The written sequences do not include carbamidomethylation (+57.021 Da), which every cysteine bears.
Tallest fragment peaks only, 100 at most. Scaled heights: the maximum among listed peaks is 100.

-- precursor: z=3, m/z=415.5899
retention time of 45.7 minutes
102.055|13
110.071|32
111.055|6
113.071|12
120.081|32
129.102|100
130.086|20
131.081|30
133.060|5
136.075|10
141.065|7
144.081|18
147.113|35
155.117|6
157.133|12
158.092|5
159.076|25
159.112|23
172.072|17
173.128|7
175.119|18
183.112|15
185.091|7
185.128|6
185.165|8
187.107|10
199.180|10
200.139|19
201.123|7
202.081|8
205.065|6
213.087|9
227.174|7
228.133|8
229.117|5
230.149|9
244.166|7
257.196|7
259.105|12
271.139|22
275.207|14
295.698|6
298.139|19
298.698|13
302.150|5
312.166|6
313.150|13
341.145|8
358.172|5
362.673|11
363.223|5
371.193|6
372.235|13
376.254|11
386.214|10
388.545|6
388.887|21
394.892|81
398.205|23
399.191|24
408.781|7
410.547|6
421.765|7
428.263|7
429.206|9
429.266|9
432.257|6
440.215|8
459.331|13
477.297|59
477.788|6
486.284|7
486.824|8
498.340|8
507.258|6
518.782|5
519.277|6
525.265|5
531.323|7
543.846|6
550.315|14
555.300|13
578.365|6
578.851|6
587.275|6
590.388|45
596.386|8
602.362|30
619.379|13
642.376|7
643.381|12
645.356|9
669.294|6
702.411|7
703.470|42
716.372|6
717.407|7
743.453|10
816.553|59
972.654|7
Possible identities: {"ASNGVIIITTKK": "75%", "ASNGVILITTKK": "20%"}
The I/L forms fit the peaks equally well.
Observed mass: 1243.748 Da
Ion assignments (top candidate):
| m/z | ion |
|---|---|
| 129.102 | y1-H2O |
| 130.086 | y1-NH3 |
| 131.081 | a2 |
| 141.065 | b2-H2O |
| 147.113 | y1 |
| 159.076 | b2 |
| 230.149 | y4-H2O(2+) |
| 257.196 | y2-H2O |
| 259.105 | internal SNG |
| 271.139 | internal NGV |
| 275.207 | y2 |
| 295.698 | y5(2+) |
| 358.172 | internal SNGV |
| 376.254 | y3 |
| 408.781 | y7(2+) |
| 429.206 | b5 |
| 429.266 | internal IITT |
| 477.297 | y4 |
| 486.824 | y9(2+) |
| 525.265 | b6-NH3 |
| 543.846 | y10(2+) |
| 578.851 | y11-NH3(2+) |
| 590.388 | y5 |
| 703.470 | y6 |
| 816.553 | y7 |
| 972.654 | y9 |

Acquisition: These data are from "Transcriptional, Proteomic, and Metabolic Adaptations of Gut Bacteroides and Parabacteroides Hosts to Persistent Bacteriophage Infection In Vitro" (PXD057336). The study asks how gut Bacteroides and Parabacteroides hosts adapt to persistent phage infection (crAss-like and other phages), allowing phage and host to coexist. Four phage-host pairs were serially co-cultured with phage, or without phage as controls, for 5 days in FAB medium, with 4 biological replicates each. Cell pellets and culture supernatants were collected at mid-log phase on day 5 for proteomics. Proteolytic enzyme: trypsin. Peptides were fragmented with HCD and the spectra were recorded on Orbitrap Exploris 480.